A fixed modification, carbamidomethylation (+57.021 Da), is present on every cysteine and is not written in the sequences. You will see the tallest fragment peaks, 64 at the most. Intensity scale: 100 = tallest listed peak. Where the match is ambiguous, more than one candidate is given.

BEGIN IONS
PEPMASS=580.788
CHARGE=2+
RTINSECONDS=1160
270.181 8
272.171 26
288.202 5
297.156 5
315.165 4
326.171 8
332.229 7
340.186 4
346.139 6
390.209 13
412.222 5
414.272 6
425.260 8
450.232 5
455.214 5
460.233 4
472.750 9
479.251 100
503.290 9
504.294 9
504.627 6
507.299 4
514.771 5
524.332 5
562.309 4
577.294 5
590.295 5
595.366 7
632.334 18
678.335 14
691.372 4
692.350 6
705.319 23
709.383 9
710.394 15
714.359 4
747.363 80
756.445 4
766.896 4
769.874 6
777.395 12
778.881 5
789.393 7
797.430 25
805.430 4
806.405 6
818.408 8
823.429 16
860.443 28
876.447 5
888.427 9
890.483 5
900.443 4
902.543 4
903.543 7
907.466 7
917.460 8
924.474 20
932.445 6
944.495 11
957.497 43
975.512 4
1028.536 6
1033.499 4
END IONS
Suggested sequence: DTFSDAVHLR
Estimated probability: 0.99
Calculated monoisotopic mass: 1159.5622 Da; Matched intensity: 15%; Bonds covered: 7 of 9; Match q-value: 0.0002; Order not shown by the fragments: D1-T2, L9-R10
Assignments: y_2 at 288.202; y_3 at 425.260; y_4 at 524.332; y_5 at 595.366; y_6 at 710.394; y_7 at 797.430; y_8 at 944.495; y_8++ at 472.750; y_4-NH3 at 507.299; y_7-H2O++ at 390.209; b_3-H2O at 346.139
Likely interfering peptide: GKEFQDITNETFKGK, 3+, precursor 581.30. Ions: b_3 at 315.165; y_3 at 332.229; b_5 at 590.295; b_6 at 705.319; y_6 at 709.383; b_7 at 818.408; y_7 at 823.429; y_8 at 924.474; b_9 at 1033.499

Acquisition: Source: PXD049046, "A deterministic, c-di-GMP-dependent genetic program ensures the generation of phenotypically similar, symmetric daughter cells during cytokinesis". Taxon: Myxococcus xanthus. Experimental condition: material: cells; treatment: biotin 100 µM and cephalexin 35 µg/ml; time: 4 h; medium: 1% CTT liquid medium; extract: streptavidin enrichment of biotinylated proteins, on-bead tryptic digest. Proteolysis was carried out with trypsin. Acquisition: HCD on Orbitrap Exploris 480.